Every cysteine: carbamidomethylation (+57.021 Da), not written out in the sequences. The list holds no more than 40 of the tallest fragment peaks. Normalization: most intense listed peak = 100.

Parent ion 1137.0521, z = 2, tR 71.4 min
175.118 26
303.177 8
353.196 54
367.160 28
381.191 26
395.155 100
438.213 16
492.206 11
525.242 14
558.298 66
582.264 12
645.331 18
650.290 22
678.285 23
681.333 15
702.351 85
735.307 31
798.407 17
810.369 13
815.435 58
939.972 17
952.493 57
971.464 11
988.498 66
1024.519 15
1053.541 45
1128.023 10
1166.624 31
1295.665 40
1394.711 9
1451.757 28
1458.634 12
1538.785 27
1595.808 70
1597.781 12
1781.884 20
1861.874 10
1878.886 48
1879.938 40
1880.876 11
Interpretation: [-17.0265]-QDAPPWGSGVELTHLGSPSAQR
Est. probability: 99%
Chemical formula: C99H149N29O33
Calculated monoisotopic mass: 2272.0873 Da
Mass error: +1.1 ppm
Share of listed intensity explained: 79%
Cleavages seen: 16 of 21
Protein's organism: Homo sapiens
Observed mass: 2272.090 Da
Matched peaks: 175.118 y1; 303.177 y2; 367.160 a4; 381.191 internal-PPW; 395.155 b4; 438.213 internal-PPWG; 492.206 b5; 525.242 internal-PPWGS; 558.298 y5; 582.264 internal-PPWGSG; 645.331 y6; 650.290 a6; 678.285 b6; 702.351 y7; 735.307 b7; 798.407 y16++; 815.435 y8; 939.972 y18++; 952.493 y9; 988.498 y19++; 1053.541 y10; 1166.624 y11; 1295.665 y12; 1451.757 y14; 1538.785 y15; 1595.808 y16; 1781.884 y17

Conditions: The biological material was derived from Homo sapiens. The sample: clinical group: histologically normal; time: adult; material: B cells; extract: basic reversed-phase peptide fractionation; method: basic reversed-phase fractionation, LTQ Orbitrap Elite; fraction: 15. Enzymatic digestion was performed using trypsin. Frag. method: HCD.